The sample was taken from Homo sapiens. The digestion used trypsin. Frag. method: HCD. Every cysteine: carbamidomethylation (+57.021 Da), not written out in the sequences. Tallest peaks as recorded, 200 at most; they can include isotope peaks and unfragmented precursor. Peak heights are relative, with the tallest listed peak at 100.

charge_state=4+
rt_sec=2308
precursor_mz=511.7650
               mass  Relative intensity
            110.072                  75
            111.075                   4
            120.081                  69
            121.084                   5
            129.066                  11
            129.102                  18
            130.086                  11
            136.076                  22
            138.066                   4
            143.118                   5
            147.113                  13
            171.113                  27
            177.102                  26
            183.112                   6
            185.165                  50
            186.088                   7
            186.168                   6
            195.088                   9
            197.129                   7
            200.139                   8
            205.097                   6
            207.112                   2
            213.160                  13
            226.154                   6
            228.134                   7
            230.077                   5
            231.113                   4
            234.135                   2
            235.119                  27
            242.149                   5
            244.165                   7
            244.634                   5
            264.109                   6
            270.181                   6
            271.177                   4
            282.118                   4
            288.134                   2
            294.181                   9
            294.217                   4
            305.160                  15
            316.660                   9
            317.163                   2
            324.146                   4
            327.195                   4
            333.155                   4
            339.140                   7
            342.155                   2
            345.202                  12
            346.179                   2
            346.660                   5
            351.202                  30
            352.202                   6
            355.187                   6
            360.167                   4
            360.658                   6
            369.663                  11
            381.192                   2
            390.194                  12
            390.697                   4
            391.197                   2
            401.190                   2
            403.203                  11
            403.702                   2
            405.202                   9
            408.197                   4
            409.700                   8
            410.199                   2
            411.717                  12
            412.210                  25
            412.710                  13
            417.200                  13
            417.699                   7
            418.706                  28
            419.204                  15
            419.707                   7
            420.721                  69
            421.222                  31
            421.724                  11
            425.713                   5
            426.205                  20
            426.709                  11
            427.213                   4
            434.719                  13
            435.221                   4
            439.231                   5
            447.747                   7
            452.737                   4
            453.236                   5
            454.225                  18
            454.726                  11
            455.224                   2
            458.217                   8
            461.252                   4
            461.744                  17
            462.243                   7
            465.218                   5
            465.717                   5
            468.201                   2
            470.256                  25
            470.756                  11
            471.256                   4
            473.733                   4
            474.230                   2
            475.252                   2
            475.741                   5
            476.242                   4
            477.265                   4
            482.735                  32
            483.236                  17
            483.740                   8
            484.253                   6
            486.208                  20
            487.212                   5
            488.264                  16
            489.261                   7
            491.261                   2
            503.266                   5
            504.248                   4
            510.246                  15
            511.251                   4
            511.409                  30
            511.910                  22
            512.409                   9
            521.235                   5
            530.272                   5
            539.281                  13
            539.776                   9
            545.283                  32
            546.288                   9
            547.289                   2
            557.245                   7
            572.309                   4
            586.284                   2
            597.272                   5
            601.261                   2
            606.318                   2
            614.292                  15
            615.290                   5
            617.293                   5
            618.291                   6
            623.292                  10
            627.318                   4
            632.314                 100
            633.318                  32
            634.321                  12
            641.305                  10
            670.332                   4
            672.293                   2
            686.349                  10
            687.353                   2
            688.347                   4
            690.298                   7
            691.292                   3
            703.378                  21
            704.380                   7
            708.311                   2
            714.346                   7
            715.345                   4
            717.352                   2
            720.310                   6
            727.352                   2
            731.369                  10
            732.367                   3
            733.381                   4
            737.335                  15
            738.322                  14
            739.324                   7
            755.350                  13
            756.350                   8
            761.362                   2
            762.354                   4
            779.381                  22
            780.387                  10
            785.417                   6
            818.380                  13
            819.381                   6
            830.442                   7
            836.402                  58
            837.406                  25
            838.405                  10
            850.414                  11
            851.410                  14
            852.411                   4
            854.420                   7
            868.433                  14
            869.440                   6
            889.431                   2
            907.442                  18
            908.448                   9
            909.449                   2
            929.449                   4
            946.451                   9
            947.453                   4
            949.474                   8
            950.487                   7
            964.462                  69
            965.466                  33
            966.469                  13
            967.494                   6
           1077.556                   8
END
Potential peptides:
  HPKYDNIVIGAGFSGHGFK (99%)
Chemical formula: C95H138N26O25
Calculated mass: 2043.0326 Da
Precursor error: -0.9 ppm
Intensity explained: 67%
Peak identities:
110.072	H immonium
111.075	H immonium isotope
120.081	F immonium
121.084	F immonium isotope
129.066	int(GA)
129.102	y1-H2O
130.086	y1-NH3
136.076	Y immonium
143.118	int(IG-CO)
147.113	y1
171.113	int(IG)
177.102	int(GF-CO)
185.165	int(IV-CO)
186.088	int(GAG)
186.168	int(IV-CO) isotope
195.088	int(GH)
200.139	int(NI-CO)
205.097	int(GF)
213.160	int(IV)
226.154	int(PK)
228.134	int(NI)
230.077	int(DN)
235.119	b2
242.149	int(IGA)
244.634	y4(2+)
264.109	int(SGH-H2O)
270.181	int(VIG)
282.118	int(SGH)
294.181	y2
316.660	y6(2+)
317.163	y6(2+) isotope
333.155	int(GAGF)
339.140	int(SGHG)
342.155	int(HGF)
345.202	b3-H2O
351.202	y3
352.202	y3 isotope
369.663	b6-NH3(2+)
381.192	y7-H2O(2+)
390.194	y7(2+)
390.697	y7(2+) isotope
391.197	y7(2+) 2nd isotope
409.700	y8-H2O(2+)
410.199	y8-H2O(2+) isotope
418.706	y8(2+)
419.204	y8(2+) isotope
419.707	y8(2+) 2nd isotope
425.713	b7-H2O(2+)
426.205	b7-NH3(2+)
426.709	b7-NH3(2+) isotope
427.213	b7-NH3(2+) 2nd isotope
434.719	b7(2+)
435.221	b7(2+) isotope
453.236	y17(4+)
454.225	y9(2+)
454.726	y9(2+) isotope
455.224	y9(2+) 2nd isotope
473.733	y10-H2O(2+)
474.230	y10-H2O(2+) isotope
475.252	b8-H2O(2+)
475.741	b8-NH3(2+)
476.242	b8-NH3(2+) isotope
482.735	y10(2+)
483.236	y10(2+) isotope
483.740	y10(2+) 2nd isotope
484.253	b8(2+)
488.264	y4
504.248	int(PKYD)
521.235	int(KYDN)
530.272	y11-H2O(2+)
539.281	y11(2+)
545.283	y5
546.288	y5 isotope
547.289	y5 2nd isotope
618.291	int(PKYDN)
623.292	b5-H2O
632.314	y6
633.318	y6 isotope
634.321	y6 2nd isotope
641.305	b5
727.352	a6
731.369	int(PKYDNI)
732.367	int(PKYDNI) isotope
737.335	b6-H2O
738.322	b6-NH3
739.324	b6-NH3 isotope
755.350	b6
756.350	b6 isotope
762.354	y7-NH3
779.381	y7
780.387	y7 isotope
836.402	y8
837.406	y8 isotope
838.405	y8 2nd isotope
850.414	b7-H2O
851.410	b7-NH3
852.411	b7-NH3 isotope
868.433	b7
869.440	b7 isotope
889.431	y9-H2O
907.442	y9
908.448	y9 isotope
909.449	y9 2nd isotope
946.451	y10-H2O
947.453	y10-H2O isotope
949.474	b18(2+)
964.462	y10
965.466	y10 isotope
966.469	y10 2nd isotope
967.494	b8
1077.556	y11